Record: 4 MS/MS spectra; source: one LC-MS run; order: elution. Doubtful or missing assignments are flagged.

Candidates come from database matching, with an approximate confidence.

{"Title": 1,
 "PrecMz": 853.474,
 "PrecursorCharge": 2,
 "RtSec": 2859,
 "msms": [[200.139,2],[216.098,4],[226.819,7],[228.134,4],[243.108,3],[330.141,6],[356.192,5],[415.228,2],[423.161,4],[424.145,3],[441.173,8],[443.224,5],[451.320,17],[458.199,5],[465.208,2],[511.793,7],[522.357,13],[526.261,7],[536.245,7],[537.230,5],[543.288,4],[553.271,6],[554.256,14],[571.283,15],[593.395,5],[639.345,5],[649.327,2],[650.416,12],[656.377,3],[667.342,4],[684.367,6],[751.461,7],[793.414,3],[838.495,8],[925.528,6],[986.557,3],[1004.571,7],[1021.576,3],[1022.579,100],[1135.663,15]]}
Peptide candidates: {"GASQNIIPSSTGAAK(tmtpro)": "99%"}
What each peak is: 1022.579 y8; 451.320 y1; 1135.663 y9; 571.283 b6; 554.256 b6-NH3; 522.357 y2; 650.416 y4; 838.495 y6; 441.173 b5-NH3; 511.793 y8 2+; 1004.571 y8-H2O; 751.461 y5; 684.367 b7; 925.528 y7; 330.141 internal SQN; 553.271 b6-H2O; 458.199 b5; 593.395 y3; 443.224 internal SQNI; 356.192 internal QNI; 543.288 a6; 667.342 b7-NH3; 216.098 b3; 228.134 internal NI; 656.377 a7; 243.108 internal QN; 200.139 internal NI-CO

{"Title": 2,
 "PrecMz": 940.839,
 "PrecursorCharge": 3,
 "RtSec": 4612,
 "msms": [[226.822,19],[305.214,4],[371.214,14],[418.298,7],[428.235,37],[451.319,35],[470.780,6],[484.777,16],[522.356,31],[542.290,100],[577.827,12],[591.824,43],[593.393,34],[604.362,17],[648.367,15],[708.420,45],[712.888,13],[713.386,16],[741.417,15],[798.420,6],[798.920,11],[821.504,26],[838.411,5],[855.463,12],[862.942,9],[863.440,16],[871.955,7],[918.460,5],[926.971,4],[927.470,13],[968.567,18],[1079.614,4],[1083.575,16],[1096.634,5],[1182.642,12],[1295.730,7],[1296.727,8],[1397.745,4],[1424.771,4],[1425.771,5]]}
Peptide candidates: {"(tmtpro)-LGEHNIDVLEGNEQFIN(deam)AAK(tmtpro)": "99%"}
What each peak is: 542.290 b7 2+; 708.420 y4; 591.824 b8 2+; 428.235 b5 2+; 451.319 y1; 593.393 y3; 522.356 y2; 821.504 y5; 604.362 b3; 484.777 b6 2+; 1083.575 b7; 863.440 b13 2+ M+1; 713.386 b10 2+ M+1; 741.417 b4; 648.367 b9 2+; 371.214 b4 2+; 712.888 b10 2+; 1182.642 b8; 855.463 b5; 798.920 b12 2+ M+1; 862.942 b13 2+; 1296.727 b9 M+1; 418.298 b1; 1295.730 b9; 798.420 b12 2+; 918.460 b14-NH3 2+; 1096.634 y7; 1425.771 b10 M+1; 1424.771 b10; 305.214 tag ion; 926.971 b14 2+

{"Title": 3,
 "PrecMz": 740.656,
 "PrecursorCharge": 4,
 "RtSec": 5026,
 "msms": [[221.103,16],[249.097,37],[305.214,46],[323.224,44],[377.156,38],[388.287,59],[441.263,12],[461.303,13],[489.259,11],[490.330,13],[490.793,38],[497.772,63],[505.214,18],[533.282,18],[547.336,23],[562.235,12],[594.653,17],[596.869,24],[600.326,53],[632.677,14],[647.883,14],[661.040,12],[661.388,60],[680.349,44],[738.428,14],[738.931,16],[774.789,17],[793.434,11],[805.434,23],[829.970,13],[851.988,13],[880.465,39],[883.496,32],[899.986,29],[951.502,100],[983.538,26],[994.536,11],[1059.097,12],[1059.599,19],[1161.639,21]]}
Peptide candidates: {"(tmtpro)-QHQQGK(tmtpro)PTSTN(-nh3)PIASIFAWTR": "15%", "(tmtpro)-QHQQ(-nh3)GK(tmtpro)PTSTNPIASIFAWTR": "5%", "(tmtpro)-Q(-nh3)HQQGK(tmtpro)PTSTNPIASIFAWTR": "5%", "(tmtpro)-QHQ(-nh3)QGK(tmtpro)PTSTNPIASIFAWTR": "5%", "anything else": "70%"}
The fragments leave the site open.
What each peak is under the best match: 951.502 y8; 600.326 b11 3+; 305.214 tag ion; 680.349 y5; 880.465 y7; 899.986 b11 2+; 1161.639 y10; 533.282 y4; 632.677 b12 3+; 793.434 y6

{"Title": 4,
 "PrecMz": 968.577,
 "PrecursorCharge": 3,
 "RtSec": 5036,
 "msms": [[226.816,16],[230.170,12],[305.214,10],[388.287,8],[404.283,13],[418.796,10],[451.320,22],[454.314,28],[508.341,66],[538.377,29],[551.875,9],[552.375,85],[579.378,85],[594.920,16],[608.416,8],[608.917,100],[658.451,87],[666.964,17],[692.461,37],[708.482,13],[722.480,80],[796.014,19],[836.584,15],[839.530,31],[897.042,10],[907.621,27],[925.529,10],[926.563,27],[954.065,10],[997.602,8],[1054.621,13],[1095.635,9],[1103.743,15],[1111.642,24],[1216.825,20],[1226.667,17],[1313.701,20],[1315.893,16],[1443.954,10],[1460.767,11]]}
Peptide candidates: {"(tmtpro)-VK(tmtpro)APVIVQFSN(deam)GGASFIAGK(tmtpro)": "99%"}
What each peak is: 608.917 b6 2+; 658.451 b7 2+; 552.375 b5 2+; 579.378 y3; 722.480 b8 2+; 508.341 y2; 692.461 y4; 839.530 y5; 454.314 b3 2+; 926.563 y6; 907.621 b3; 1111.642 y9; 451.320 y1; 1313.701 y11; 1216.825 b6; 796.014 b9 2+; 1226.667 y10; 1315.893 b7; 1103.743 b5; 836.584 b2; 1054.621 y8; 404.283 b1; 1460.767 y12; 954.065 b13 2+; 305.214 tag ion; 897.042 b11 2+; 1443.954 b8; 418.796 b2 2+; 997.602 y7

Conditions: The peptides result from digestion with trypsin. MS instrument: Orbitrap Fusion Lumos.